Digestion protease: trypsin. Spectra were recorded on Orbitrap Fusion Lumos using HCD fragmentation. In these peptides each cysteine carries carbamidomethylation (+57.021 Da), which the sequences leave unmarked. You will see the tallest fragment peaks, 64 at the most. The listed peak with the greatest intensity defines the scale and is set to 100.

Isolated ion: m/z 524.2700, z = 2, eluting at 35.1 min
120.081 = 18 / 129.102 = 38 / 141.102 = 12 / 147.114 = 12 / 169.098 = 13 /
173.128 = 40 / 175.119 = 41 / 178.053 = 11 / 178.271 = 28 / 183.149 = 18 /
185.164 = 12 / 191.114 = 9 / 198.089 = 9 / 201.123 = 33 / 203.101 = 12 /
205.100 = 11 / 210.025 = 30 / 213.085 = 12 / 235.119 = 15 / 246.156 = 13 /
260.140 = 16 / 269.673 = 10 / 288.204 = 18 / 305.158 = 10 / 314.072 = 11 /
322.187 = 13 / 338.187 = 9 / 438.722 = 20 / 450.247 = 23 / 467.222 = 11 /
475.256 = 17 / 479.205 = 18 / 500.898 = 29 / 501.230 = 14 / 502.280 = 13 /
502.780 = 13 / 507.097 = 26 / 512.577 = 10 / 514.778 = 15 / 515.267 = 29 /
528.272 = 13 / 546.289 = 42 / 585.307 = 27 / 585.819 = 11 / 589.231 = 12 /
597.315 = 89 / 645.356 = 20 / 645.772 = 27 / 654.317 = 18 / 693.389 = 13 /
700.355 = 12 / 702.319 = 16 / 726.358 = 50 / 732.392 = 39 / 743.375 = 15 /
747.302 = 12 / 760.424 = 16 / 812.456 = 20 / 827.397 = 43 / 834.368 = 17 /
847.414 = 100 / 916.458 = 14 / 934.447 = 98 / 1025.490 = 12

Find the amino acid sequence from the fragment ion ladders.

Converting the precursor at m/z 524.2700 (2+) to neutral mass gives 1046.525 Da.

y ladder from the C-terminus, baseline water + proton = 19.018:
y1 175.119: +156.101 = R
y2 288.204: +113.085 = L/I
y4 546.289: +258.085 = tentatively E + E
y5 645.356: +99.067 = V
y6 732.392: +87.036 = S
y7 847.414: +115.022 = D
y8 934.447: +87.033 = S
MH+ exceeds the last y ion by 113.09, corresponding to L/I

These singly charged ions give only part of the sequence: LSDSV<258.085>LR. Mass does not tell L from I, so L stands for either.

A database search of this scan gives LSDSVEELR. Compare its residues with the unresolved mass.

258.085 = EE (calculated 258.085)
Calculated mass 1046.524 Da; observed 1046.525 Da.

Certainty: secure
Marked peaks: y1 +R 175.12; y2 +L 288.20; y4 +EE 546.29; y5 +V 645.36; y6 +S 732.39; y7 +D 847.41; y8 +S 934.45; b2 +LS 201.12; y4-H2O 528.27; a2 173.13; precursor-H2O++ 515.27